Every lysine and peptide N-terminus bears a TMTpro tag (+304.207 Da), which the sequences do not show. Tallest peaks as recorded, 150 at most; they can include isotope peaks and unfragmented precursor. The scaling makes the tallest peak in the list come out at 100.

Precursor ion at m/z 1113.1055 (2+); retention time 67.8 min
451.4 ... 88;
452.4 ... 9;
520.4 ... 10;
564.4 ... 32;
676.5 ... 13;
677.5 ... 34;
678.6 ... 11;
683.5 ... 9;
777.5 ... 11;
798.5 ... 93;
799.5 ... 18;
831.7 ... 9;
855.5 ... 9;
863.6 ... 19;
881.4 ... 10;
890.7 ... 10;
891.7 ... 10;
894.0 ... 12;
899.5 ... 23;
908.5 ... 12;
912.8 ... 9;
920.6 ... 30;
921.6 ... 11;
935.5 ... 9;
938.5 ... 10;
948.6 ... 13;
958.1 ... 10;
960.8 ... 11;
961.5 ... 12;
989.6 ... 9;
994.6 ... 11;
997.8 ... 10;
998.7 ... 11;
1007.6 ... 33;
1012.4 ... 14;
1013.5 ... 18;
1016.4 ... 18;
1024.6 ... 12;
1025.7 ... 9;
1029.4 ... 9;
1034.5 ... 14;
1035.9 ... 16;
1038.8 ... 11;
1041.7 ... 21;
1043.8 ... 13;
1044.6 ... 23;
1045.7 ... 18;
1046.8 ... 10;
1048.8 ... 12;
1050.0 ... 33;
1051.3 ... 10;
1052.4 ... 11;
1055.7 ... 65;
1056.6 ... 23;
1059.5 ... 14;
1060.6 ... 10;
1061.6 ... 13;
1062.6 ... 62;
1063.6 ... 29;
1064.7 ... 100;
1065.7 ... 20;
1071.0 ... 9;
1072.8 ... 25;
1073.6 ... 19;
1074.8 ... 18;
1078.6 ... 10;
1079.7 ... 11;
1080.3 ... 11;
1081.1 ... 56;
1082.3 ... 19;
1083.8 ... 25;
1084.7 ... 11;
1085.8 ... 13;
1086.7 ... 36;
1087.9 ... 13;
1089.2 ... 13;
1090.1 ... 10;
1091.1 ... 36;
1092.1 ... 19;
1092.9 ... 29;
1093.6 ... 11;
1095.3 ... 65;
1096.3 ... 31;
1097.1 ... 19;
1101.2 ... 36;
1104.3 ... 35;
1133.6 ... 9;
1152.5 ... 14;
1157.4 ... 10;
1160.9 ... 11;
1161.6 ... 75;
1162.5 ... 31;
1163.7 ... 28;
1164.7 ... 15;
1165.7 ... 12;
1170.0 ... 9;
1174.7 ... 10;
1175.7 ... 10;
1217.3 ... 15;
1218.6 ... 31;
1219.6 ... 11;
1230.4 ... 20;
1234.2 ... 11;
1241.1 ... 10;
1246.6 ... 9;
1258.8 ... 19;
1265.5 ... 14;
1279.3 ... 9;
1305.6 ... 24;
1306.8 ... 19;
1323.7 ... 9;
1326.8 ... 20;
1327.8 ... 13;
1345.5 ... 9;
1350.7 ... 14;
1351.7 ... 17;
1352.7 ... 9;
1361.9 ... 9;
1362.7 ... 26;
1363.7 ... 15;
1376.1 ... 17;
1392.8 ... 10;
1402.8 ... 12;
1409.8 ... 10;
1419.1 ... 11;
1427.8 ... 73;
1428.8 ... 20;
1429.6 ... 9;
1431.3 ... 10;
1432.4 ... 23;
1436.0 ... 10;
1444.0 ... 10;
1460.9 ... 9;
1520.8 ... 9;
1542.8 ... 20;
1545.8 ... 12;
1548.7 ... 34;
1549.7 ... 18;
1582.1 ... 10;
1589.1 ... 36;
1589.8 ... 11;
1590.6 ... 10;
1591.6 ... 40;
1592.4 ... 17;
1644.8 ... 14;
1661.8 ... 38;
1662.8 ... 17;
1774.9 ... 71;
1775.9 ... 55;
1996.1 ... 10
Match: GGTYDTYVGSGWLIK - 99%
PTMs: only the fixed ones
Chemical formula: C91[13C]14H159N19[15N]4O29
Calculated mass: 2224.2025 Da
Precursor mass error: -2.7 ppm
Share of listed intensity explained: 44%
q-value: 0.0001
Source protein: Peptidyl-prolyl cis-trans isomerase FKBP10 (FKBP10, Q96AY3)
Neutral mass: 2224.196 Da
Stretches of unproven order: G1-T3
What each peak is: [(451.4, "y1"), (452.4, "y1 13C"), (520.4, "b3"), (564.4, "y2"), (677.5, "y3"), (678.6, "y3 13C"), (683.5, "b4"), (798.5, "b5"), (799.5, "b5 13C"), (863.6, "y4"), (881.4, "b6-H2O"), (899.5, "b6"), (920.6, "y5"), (921.6, "y5 13C"), (989.6, "y6-H2O"), (1007.6, "y6"), (1062.6, "b7"), (1063.6, "b7 13C"), (1064.7, "y7"), (1065.7, "y7 13C"), (1104.3, "precursor-H2O^2+"), (1161.6, "b8"), (1162.5, "b8 13C"), (1163.7, "y8"), (1164.7, "y8 13C"), (1218.6, "b9"), (1219.6, "b9 13C"), (1305.6, "b10"), (1306.8, "b10 13C"), (1326.8, "y9"), (1327.8, "y9 13C"), (1362.7, "b11"), (1363.7, "b11 13C"), (1409.8, "y10-H2O"), (1427.8, "y10"), (1428.8, "y10 13C"), (1542.8, "y11"), (1548.7, "b12"), (1549.7, "b12 13C"), (1661.8, "b13"), (1662.8, "b13 13C"), (1774.9, "b14"), (1775.9, "b14 13C")]

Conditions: The sample originates from Homo sapiens. HEK293T cells were subjected to Torin1 treatment or withdrawal of single amino acids, and newly synthesized proteins were labelled with azidohomoalanine, enriched on streptavidin and quantified by TMTpro 16plex. Recorded for this sample: strain: HEK293T; material: cultured cells; extract: AHA-labelled newly synthesized proteins, streptavidin enrichment. Digestion enzyme: trypsin. Spectra were acquired by CID fragmentation; the instrument was Orbitrap Fusion Lumos. Fragments were measured at unit resolution, so match them within 0.5 m/z.